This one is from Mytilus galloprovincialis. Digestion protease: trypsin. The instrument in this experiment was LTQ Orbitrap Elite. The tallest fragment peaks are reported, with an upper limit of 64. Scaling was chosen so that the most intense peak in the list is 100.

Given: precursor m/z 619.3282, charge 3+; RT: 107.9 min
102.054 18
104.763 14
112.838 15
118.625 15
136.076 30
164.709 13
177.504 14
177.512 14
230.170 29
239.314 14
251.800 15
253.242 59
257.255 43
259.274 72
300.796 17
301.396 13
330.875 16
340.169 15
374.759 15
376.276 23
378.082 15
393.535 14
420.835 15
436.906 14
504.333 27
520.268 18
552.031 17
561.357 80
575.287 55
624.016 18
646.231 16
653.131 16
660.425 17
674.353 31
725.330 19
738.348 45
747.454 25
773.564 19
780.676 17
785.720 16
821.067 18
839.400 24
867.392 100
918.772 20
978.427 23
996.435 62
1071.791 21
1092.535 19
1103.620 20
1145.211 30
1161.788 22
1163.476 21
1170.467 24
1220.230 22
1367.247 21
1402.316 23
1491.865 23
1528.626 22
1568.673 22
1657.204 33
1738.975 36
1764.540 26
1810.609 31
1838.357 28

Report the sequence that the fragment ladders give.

The precursor at m/z 619.3282, charge 3+, has a neutral mass of 1854.963 Da.

y-ion series, C-terminus onward, starting at 19.018 (water plus a proton):
y1 376.276: +357.258 = K(+229.16)
y2 504.333: +128.057 = Q
y3 561.357: +57.024 = G
y4 660.425: +99.068 = V
y5 747.454: +87.029 = S
Intact peptide (MH+) less the final y ion: 1108.52 = unidentified residues

b series from the N-terminal end, starting value H+ (1.007):
b(n) 575.287: +574.280 = unidentified residues
b(n) 738.348: +163.061 = Y
b(n) 867.392: +129.044 = E
b(n) 996.435: +129.043 = E

From b 996.435, y 747.454 and the neutral mass: 113.09 = L/I

Result: [574.280 Da]YEELSVGQK[TMT6plex], incomplete where a mass is shown. Leu and Ile weigh the same, so both are written L.

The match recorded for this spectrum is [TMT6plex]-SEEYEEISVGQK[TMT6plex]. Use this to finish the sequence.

The gap of 574.280 is [TMT6plex]-SEE, calculated 574.280.
Total: 1854.962 Da calculated, 1854.963 Da from the precursor.

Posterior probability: 0.99
Marked peaks: 102.054 (imm E), 136.076 (imm Y), 230.170 (tag ion), 376.276 (y1), 504.333 (y2), 561.357 (y3), 575.287 (b3), 660.425 (y4), 738.348 (b4), 747.454 (y5), 839.400 (a5), 867.392 (b5), 978.427 (b6-H2O), 996.435 (b6)